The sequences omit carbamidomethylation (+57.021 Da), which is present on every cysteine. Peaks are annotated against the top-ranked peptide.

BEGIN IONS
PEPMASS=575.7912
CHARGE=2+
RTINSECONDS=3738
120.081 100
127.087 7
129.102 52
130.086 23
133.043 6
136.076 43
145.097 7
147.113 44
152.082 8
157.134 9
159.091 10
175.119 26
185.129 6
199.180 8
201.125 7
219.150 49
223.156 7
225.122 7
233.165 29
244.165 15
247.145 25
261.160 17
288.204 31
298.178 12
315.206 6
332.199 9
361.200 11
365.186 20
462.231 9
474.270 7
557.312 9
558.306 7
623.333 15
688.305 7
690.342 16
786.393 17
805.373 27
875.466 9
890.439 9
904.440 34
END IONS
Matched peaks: {"Imm-F": 120.081, "y1": 175.119, "a2": 219.150, "b2": 247.145, "y2": 288.204, "y4": 474.270, "y6": 690.342, "y7": 805.373, "y8": 904.440}
Call: VFVDTDADIR
Conf.: 0.99
PTMs: none; Chemical formula: C50H79N13O18; Bonds covered: 6 of 9; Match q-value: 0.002

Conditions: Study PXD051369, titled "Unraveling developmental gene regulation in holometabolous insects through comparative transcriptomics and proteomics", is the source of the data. Material from Bombyx mori was analysed. Experimental condition: material: whole animal; time: pupa, day 3 post-pupation; stage: pupa. Protease: trypsin. Mass spectrometer: Orbitrap Exploris 480. Fragmentation method: HCD.